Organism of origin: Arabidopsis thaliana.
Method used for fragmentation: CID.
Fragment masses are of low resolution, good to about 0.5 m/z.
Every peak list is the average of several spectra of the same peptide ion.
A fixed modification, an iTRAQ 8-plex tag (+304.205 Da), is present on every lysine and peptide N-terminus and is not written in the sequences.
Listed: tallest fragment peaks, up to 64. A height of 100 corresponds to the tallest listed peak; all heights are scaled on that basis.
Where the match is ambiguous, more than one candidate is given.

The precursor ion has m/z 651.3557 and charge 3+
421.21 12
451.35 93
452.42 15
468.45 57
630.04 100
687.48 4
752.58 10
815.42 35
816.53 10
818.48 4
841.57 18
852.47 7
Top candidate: YPSYPAQFGWK, 0.90
Modifications: only the fixed ones
Matched intensity: 93%
Bond coverage: 5 of 10
Source protein: Beta-amylase 2, chloroplastic (BAM2, O65258)
Species: Arabidopsis thaliana
Fragment assignments:
y1: 451.35
y4: 841.57
y4²⁺: 421.21
b1: 468.45
b4: 815.42
b8²⁺: 630.04
y1 M+1: 452.42
b4 M+1: 816.53